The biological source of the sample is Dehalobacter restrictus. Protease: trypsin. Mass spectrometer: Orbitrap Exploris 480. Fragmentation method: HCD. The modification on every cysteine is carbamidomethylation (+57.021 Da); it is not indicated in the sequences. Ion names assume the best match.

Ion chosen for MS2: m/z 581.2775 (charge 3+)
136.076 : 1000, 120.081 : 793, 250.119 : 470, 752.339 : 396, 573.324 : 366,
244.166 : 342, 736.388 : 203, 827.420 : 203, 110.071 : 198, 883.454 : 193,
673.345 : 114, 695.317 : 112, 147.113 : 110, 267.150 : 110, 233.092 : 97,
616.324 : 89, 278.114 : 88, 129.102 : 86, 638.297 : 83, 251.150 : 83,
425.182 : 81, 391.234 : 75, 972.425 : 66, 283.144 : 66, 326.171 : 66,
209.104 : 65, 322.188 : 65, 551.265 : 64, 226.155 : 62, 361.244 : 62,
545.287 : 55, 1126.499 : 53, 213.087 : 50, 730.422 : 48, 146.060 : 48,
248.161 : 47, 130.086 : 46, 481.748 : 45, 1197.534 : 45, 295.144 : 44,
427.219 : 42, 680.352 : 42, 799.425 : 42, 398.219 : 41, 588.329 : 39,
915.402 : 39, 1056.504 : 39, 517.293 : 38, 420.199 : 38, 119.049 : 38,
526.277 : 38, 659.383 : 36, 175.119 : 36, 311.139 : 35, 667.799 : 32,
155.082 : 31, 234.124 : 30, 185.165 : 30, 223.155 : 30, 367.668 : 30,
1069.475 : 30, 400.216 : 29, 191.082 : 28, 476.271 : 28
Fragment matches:
110.071	imm. H
120.081	imm. F
129.102	y1-H2O
130.086	y1-NH3
136.076	imm. Y
147.113	y1
155.082	internal GP
209.104	internal HA
223.155	internal LH-CO
226.155	y2-H2O
244.166	y2
251.150	internal LH
267.150	a2
295.144	b2
311.139	y5-NH3(2+)
322.188	internal LHA
367.668	y7-H2O(2+)
391.234	y3
398.219	internal FLH
517.293	a4
545.287	b4
551.265	y4
588.329	a5
616.324	b5
638.297	y5
667.799	y13(2+)
673.345	b6
695.317	y6
752.339	y7
799.425	a8
827.420	b8
915.402	y8
972.425	y9
1069.475	y10
1126.499	y11
1197.534	y12
Possible identities:
  FFLHAGPGYGGSCFPK	0.99
PTMs: only the fixed ones; Molecular formula: C83H112N20O20S; Calculated monoisotopic mass: 1740.8082 Da; Precursor mass error: +1.4 ppm; Share of listed intensity explained: 67%; From protein: UDP-glucose 6-dehydrogenase (GQ588_09945, A0A857DJF3); Residues: 255-270; Measured neutral mass: 1740.811 Da; Stretches of unproven order: none
Apparently also in the isolation window: NYFYPDLTK, charge 2, m/z 580.79; its peaks: y2 248.161, b2 278.114, y3 361.244, b3 425.182, y4 476.271, y5 573.324, y6 736.388, y7 883.454